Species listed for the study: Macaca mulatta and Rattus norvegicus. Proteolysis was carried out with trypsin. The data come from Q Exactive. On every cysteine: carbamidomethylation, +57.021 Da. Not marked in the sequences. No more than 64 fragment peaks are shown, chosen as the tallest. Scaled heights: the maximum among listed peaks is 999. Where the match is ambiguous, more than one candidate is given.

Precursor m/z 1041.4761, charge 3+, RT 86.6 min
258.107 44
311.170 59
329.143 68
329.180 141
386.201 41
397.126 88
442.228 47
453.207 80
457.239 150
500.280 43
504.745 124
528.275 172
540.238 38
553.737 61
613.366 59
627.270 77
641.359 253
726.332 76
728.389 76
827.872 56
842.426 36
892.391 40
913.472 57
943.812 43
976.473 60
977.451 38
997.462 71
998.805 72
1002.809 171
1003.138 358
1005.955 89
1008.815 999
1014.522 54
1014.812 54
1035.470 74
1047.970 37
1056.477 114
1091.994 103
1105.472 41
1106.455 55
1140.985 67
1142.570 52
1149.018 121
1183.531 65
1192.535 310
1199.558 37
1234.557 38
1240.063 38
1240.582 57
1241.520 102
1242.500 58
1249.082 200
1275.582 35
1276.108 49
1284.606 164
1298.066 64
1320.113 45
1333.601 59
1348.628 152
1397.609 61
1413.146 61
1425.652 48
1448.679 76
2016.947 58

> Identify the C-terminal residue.
Residue: arginine (R).

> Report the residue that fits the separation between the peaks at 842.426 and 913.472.
The difference is 71.046, which corresponds to alanine (A), residue mass 71.037.

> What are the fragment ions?
y3 +YDR 453.207; y4 +S 540.238; y5 +S 627.270; y6 +V 726.332; y9 +RGS(+79.97) 1106.455; y9++ 553.737; y21++ 1105.472; y22++ +A 1140.985; y24++ +SN 1241.520; y25++ +L 1298.066; y28++ +GAA 1397.609; b3 +KAE 329.180; b4 +G 386.201; b5 +A 457.239; b6 +A 528.275; b7 +L 641.359; b8 +S 728.389; b9 +N 842.426; b10 +A 913.472; b11 +T 1014.522; b13 +GA 1142.570; b22 2016.947; y9-H3PO4++ 504.745; y16-H3PO4++ 827.872; y17-H3PO4++ 892.391; y19-H3PO4++ 977.451; y20-H3PO4++ 1005.955; y21-H3PO4++ 1056.477; y22-H3PO4++ 1091.994; y23-H3PO4++ 1149.018; y24-H3PO4++ 1192.535; y25-H3PO4++ 1249.082; y26-H3PO4++ 1284.606; y27-H3PO4++ 1320.113; y28-H3PO4++ 1348.628; y29-H3PO4++ 1413.146; y30-H3PO4++ 1448.679; b3-H2O 311.170; b26-NH3++ 1240.063; b30-H3PO4++ 1425.652; a6 500.280; a7 613.366; precursor-H3PO4+++ 1008.815; precursor-H2O+++ 1035.470; int(AEG) 258.107; int(AEGA) 329.143

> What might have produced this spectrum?
  KAEGAALSNATGAVESTSQAGDRGS(+79.97)VSSYDR - 0.98